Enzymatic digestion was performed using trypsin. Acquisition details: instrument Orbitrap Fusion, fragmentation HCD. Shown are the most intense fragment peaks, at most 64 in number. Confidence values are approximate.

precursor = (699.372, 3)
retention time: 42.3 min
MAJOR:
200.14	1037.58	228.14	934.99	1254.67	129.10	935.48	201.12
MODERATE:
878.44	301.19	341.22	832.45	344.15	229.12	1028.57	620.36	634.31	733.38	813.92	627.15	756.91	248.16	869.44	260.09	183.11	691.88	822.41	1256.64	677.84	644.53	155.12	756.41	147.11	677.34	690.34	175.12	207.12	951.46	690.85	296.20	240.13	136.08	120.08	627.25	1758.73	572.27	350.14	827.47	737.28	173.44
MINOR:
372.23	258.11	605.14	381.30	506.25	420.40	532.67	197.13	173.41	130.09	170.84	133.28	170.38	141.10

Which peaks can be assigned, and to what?
129.10 [y1-H2O], 130.09 [y1-NH3], 147.11 [y1], 197.13 [internal PV], 200.14 [a2], 228.14 [b2], 248.16 [y2], 258.11 [internal QE], 296.20 [internal PVV], 341.22 [b3], 506.25 [y4], 634.31 [y5], 691.88 [y12++], 733.38 [y6], 756.41 [y13++], 756.91 [y13++ isotope], 813.92 [y14++], 832.45 [y7], 869.44 [y15-H2O++], 878.44 [y15++], 934.99 [y16++], 1028.57 [y9], 1254.67 [y11]

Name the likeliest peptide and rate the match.
NLLEDEKPEPVVVQEETK (almost certain, 99%)

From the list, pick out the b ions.
b2 and b3.